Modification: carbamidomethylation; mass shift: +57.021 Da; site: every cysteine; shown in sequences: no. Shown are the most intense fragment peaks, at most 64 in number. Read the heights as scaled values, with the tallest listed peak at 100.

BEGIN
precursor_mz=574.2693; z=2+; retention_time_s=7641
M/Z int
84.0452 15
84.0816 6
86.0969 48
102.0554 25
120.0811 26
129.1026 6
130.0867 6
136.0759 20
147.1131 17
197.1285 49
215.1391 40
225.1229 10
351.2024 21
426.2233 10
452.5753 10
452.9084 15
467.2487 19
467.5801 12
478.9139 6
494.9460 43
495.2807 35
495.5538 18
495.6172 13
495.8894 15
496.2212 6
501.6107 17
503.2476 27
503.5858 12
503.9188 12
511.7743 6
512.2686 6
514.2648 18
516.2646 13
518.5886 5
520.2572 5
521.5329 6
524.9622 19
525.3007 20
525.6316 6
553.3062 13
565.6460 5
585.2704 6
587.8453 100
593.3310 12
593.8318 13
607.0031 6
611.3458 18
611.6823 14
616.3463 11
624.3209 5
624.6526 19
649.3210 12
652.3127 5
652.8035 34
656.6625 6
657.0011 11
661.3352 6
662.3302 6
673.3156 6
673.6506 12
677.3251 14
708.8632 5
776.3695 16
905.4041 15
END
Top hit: EIEDFYGFK
Probability correct: 0.99
Modifications: none
Formula: C55H74N10O17
Monoisotopic mass: 1146.5233 Da
Share of listed intensity explained: 29%
Cleavages seen: 6 of 8
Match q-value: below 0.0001
Protein: Phosphoadenosine-phosphosulphate reductase (THAPSDRAFT_24887, B8CCL3)
Residues the ladder does not order: E1-I2, G7-F8
Fragment assignments:
- Imm-E-H2O, 84.0452
- Imm-K-NH3, 84.0816
- Imm-L/I, 86.0969
- a1, 102.0554
- Imm-F, 120.0811
- y1-H2O, 129.1026
- y1-NH3, 130.0867
- Imm-Y, 136.0759
- y1, 147.1131
- a2, 215.1391
- b2-H2O, 225.1229
- y3, 351.2024
- y4, 514.2648
- y5, 661.3352
- y6, 776.3695
- y7, 905.4041

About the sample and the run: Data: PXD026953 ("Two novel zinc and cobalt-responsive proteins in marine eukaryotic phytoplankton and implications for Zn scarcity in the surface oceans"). Experimental condition: organism: Thalassiosira pseudonana; strain: CCMP1335; material: whole cells; treatment: zinc added (no cobalt); time: log phase; medium: EDTA-buffered trace metal seawater medium. Proteins were proteolysed with trypsin. Instrument used: Q Exactive.